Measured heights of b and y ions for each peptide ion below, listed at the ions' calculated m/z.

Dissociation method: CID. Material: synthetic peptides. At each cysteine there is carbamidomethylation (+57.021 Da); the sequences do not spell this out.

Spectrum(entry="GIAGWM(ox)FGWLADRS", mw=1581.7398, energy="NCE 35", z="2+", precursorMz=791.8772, mz=np.array([242.15, 262.15, 299.17, 377.18, 448.22, 476.24, 485.25, 549.76, 561.30, 632.29, 642.80, 671.31, 706.82, 739.36, 747.38, 763.37, 779.35, 804.40, 836.38, 951.47, 1022.46, 1098.50, 1135.54, 1206.58, 1284.58, 1321.60, 1341.60, 1412.64]), RelativeIntensity=np.array([1.7, 11.4, 2.2, 22.2, 57.4, 0.8, 10.8, 6.2, 72.4, 18.2, 22.8, 21.7, 100.0, 58.3, 39.4, 56.7, 14.7, 56.1, 9.7, 74.7, 30.2, 57.7, 34.6, 18.9, 12.0, 8.7, 20.8, 6.2]), ann=["b3", "y2", "b4", "y3", "y4", "y8^2", "b5", "y9^2", "y5", "b6", "y10^2", "y11^2", "y12^2", "b13^2", "y6", "y13^2", "b7", "y7", "b8", "y8", "b9", "y9", "b10", "b11", "y10", "b12", "y11", "y12"])

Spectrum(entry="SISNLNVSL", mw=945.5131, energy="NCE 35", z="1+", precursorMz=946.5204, mz=np.array([318.20, 402.20, 432.25, 515.28, 545.33, 629.33, 659.37, 728.39, 746.40, 815.43, 859.49]), RelativeIntensity=np.array([0.2, 1.1, 1.1, 10.5, 2.8, 9.7, 3.2, 100.0, 11.6, 26.6, 0.2]), ann=["y3", "b4", "y4", "b5", "y5", "b6", "y6", "b7", "y7", "b8", "y8"])

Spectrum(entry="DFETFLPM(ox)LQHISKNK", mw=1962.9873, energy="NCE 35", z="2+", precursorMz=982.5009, mz=np.array([389.25, 392.15, 476.28, 484.29, 493.19, 589.37, 606.33, 640.26, 662.87, 688.32, 726.43, 736.41, 744.86, 753.35, 786.93, 788.38, 850.40, 851.45, 852.43, 854.48, 909.45, 924.99, 967.57]), RelativeIntensity=np.array([4.0, 6.9, 29.9, 2.4, 14.4, 9.7, 23.8, 19.1, 11.4, 3.5, 28.2, 31.0, 1.0, 38.6, 43.8, 5.8, 8.0, 31.0, 16.3, 29.7, 19.0, 100.0, 22.2]), ann=["y3", "b3", "y4", "y8^2", "b4", "y5", "y10^2", "b5", "y11^2", "b11^2", "y6", "y12^2", "b12^2", "b6", "y13^2", "b13^2", "b7", "y14^2", "b14^2", "y7", "b15^2", "y15^2", "y8"])

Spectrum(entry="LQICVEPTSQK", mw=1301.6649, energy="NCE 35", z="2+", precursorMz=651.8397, mz=np.array([242.15, 275.17, 345.18, 355.23, 362.20, 463.25, 474.73, 515.26, 531.27, 560.30, 595.30, 614.33, 689.35, 743.38, 788.41, 840.43, 941.48, 948.45, 1028.51, 1061.53, 1156.57, 1189.59]), RelativeIntensity=np.array([44.0, 1.4, 0.1, 14.8, 4.9, 0.7, 0.9, 8.5, 23.9, 54.8, 6.0, 21.9, 41.8, 24.8, 27.5, 0.6, 4.3, 67.1, 2.7, 100.0, 3.5, 0.6]), ann=["b2", "y2", "y6^2", "b3", "y3", "y4", "y8^2", "b4", "y9^2", "y5", "y10^2", "b5", "y6", "b6", "y7", "b7", "b8", "y8", "b9", "y9", "b10", "y10"])

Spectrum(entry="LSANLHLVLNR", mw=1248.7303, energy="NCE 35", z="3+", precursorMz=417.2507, mz=np.array([145.08, 175.12, 201.12, 251.16, 272.16, 289.16, 307.70, 318.68, 375.22, 376.23, 386.20, 402.25, 424.75, 432.77, 481.30, 489.80, 499.29, 501.31, 538.32, 614.40, 636.35, 749.43, 751.46, 848.50, 864.54, 978.58]), RelativeIntensity=np.array([0.1, 1.5, 100.0, 1.8, 1.7, 5.4, 6.0, 17.7, 15.0, 29.6, 6.6, 50.0, 1.7, 26.1, 3.9, 81.9, 2.4, 39.0, 0.9, 29.5, 14.5, 1.1, 10.9, 2.1, 1.1, 0.1]), ann=["y2^2", "y1", "b2", "y4^2", "b3", "y2", "y5^2", "b6^2", "b7^2", "y6^2", "b4", "y3", "b8^2", "y7^2", "b9^2", "y8^2", "b5", "y4", "b10^2", "y5", "b6", "b7", "y6", "b8", "y7", "y8"])

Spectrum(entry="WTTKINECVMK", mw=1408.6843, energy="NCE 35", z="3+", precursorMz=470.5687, mz=np.array([147.11, 189.11, 259.14, 269.13, 278.15, 288.13, 377.22, 389.18, 390.67, 437.23, 447.21, 511.26, 517.24, 517.28, 537.25, 561.79, 566.78, 612.31, 630.36, 632.30, 666.29, 744.40, 780.34, 893.42, 1132.55]), RelativeIntensity=np.array([4.0, 0.3, 0.6, 1.3, 3.6, 11.5, 3.5, 1.2, 4.6, 2.3, 7.3, 7.9, 2.9, 2.9, 8.9, 99.6, 2.8, 100.0, 2.6, 41.9, 6.0, 7.5, 3.6, 1.5, 0.5]), ann=["y1", "y3^2", "b4^2", "y4^2", "y2", "b2", "y3", "b3", "y6^2", "b7^2", "y7^2", "y8^2", "b8^2", "b4", "y4", "y9^2", "b9^2", "y10^2", "b5", "b10^2", "y5", "b6", "y6", "y7", "b9"])

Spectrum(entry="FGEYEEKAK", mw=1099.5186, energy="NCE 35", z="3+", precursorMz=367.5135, mz=np.array([147.11, 173.63, 205.10, 218.15, 238.15, 302.67, 334.14, 346.24, 384.20, 442.20, 448.72, 475.29, 477.23, 477.71, 497.20, 604.33, 626.25, 755.29, 767.39]), RelativeIntensity=np.array([1.7, 0.3, 12.0, 1.8, 8.3, 0.3, 3.6, 3.5, 17.9, 0.4, 20.8, 5.4, 100.0, 77.2, 2.7, 3.1, 3.0, 0.2, 2.7]), ann=["y1", "y3^2", "b2", "y2", "y4^2", "y5^2", "b3", "y3", "y6^2", "b7^2", "y7^2", "y4", "y8^2", "b8^2", "b4", "y5", "b5", "b6", "y6"])

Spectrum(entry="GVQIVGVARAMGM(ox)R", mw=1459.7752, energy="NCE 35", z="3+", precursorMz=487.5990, mz=np.array([157.10, 175.12, 190.09, 285.16, 291.13, 322.15, 369.18, 379.18, 398.24, 404.70, 440.77, 454.23, 476.29, 482.74, 497.31, 510.22, 532.28, 554.33, 570.32, 581.25, 588.82, 652.85, 653.40, 702.38, 724.44, 737.35, 808.39, 951.57, 1082.61, 1139.64]), RelativeIntensity=np.array([10.0, 18.9, 0.3, 29.9, 0.5, 3.8, 30.6, 2.0, 34.3, 23.7, 25.6, 40.2, 9.5, 3.2, 37.2, 4.8, 95.9, 9.0, 2.0, 14.4, 82.7, 84.0, 100.0, 4.3, 9.0, 0.9, 0.9, 0.3, 0.1, 0.1]), ann=["b2", "y1", "y3^2", "b3", "y5^2", "y2", "y6^2", "y3", "b4", "y7^2", "b9^2", "y8^2", "b10^2", "y9^2", "b5", "y4", "y10^2", "b6", "b12^2", "y5", "y11^2", "y12^2", "b7", "y13^2", "b8", "y6", "y7", "b10", "b11", "b12"])

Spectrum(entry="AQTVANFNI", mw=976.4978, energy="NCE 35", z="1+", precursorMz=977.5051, mz=np.array([301.15, 393.21, 400.22, 471.26, 507.26, 578.29, 585.30, 677.36, 732.37, 778.41, 846.41, 906.47]), RelativeIntensity=np.array([1.4, 5.8, 5.4, 7.6, 16.7, 49.2, 19.3, 25.7, 100.0, 39.6, 54.2, 2.1]), ann=["b3", "y3", "b4", "b5", "y4", "y5", "b6", "y6", "b7", "y7", "b8", "y8"])